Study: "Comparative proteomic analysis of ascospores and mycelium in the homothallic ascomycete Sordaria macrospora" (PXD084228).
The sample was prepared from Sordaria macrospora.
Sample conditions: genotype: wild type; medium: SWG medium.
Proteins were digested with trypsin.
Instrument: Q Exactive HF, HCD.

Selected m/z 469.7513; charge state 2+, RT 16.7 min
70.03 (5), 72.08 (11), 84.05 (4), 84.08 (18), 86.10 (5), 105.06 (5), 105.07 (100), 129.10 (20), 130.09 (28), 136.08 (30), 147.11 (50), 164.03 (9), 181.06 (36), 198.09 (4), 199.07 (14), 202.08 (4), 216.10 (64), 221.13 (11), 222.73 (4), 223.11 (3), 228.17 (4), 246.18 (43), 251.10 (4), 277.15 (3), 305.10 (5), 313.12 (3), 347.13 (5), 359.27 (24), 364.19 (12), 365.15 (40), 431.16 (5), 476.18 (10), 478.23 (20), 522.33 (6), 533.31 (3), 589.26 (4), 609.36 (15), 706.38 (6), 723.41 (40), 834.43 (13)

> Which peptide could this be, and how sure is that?
SQNSYLVK [0.99]

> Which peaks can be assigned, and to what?
y1 147.11, y2 246.18, y3 359.27, y4 522.33, y5 609.36, y6 723.41, b2 216.10, y1-H2O 129.10, y1-NH3 130.09, y2-H2O 228.17, y6-NH3 706.38, y7-NH3 834.43, b2-H2O 198.09, b2-NH3 199.07, b3-NH3 313.12, NS internal 202.08, SY-CO internal 223.11, SY internal 251.10, YL internal 277.15, NSY-H2O internal 347.13, SYL internal 364.19, NSY internal 365.15, NSYL internal 478.23, Imm-V 72.08, Imm-Q-NH3 84.05, Imm-K-NH3 84.08, Imm-L/I 86.10, Imm-Y 136.08

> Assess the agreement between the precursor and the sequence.
Using the theoretical m/z of 469.7507, one obtains an error of +1.2 ppm.

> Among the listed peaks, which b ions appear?
b2.

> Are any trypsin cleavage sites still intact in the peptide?
No missed cleavages.